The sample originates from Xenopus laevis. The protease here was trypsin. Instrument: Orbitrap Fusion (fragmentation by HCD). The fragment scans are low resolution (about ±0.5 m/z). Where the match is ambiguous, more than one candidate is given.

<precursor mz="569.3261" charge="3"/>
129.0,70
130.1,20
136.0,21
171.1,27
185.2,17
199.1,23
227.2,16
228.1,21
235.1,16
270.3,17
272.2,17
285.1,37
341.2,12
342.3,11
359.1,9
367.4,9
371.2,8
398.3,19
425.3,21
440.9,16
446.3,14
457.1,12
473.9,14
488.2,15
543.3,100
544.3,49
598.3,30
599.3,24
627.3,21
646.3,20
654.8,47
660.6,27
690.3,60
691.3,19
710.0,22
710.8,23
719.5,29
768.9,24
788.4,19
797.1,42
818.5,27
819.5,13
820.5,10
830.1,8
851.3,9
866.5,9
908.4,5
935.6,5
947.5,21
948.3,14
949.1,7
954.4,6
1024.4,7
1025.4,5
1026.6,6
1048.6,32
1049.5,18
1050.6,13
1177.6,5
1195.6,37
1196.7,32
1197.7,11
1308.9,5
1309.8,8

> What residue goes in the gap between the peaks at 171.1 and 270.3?
Observed 99.2, residue mass 99.1, matched to valine (V).

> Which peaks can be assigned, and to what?
359.1: y3, 446.3: y4, 543.3: y5, 272.2: y5++, 690.3: y6, 818.5: y7, 947.5: y8, 1048.6: y9, 1195.6: y10, 598.3: y10++, 1308.9: y11, 654.8: y11++, 768.9: y13++, 797.1: y14++, 171.1: b2, 270.3: b3, 398.3: b4, 341.2: y3-H2O, 1177.6: y10-H2O, 371.2: b7-H2O++, 710.0: b13++ or y12-H2O++, 691.3: y6 iso1, 819.5: y7 iso1, 948.3: y8 iso1, 1049.5: y9 iso1, 1196.7: y10 iso1

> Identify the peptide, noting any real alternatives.
LGVQIFTEKFPSARL 0.99

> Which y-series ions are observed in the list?
y3, y4, y5, y6, y7, y8, y9, y10, y11, y13 and y14.